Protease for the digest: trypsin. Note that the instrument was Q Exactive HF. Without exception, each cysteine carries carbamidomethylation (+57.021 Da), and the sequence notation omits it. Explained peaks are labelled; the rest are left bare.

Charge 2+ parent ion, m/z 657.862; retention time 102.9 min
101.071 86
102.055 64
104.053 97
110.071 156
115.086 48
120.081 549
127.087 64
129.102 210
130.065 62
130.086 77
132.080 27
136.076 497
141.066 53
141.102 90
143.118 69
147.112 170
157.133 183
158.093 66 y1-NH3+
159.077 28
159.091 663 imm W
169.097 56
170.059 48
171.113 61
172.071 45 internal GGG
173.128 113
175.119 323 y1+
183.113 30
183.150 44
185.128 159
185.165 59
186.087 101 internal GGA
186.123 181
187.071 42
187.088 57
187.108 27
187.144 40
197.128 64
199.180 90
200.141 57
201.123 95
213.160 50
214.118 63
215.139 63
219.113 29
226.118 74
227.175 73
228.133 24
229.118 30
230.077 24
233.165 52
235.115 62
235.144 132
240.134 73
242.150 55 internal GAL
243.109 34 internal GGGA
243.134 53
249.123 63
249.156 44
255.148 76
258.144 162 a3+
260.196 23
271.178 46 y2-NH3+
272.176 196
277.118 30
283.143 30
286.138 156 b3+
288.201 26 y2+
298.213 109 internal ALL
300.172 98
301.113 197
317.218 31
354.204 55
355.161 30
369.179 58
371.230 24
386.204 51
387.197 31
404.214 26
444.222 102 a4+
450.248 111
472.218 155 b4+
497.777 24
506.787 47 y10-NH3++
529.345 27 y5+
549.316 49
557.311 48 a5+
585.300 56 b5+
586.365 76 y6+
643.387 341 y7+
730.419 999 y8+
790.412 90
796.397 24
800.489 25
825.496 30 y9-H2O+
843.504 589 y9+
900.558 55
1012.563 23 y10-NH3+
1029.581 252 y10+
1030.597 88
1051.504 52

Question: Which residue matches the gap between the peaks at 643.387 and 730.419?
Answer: The step is 87.032; serine (S) has residue mass 87.032 and matches it.

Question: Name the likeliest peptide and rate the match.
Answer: N[Deamidated]GIWLSGGGALLR [0.90]

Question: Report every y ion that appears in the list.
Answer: y1, y2, y5, y6, y7, y8, y9 and y10.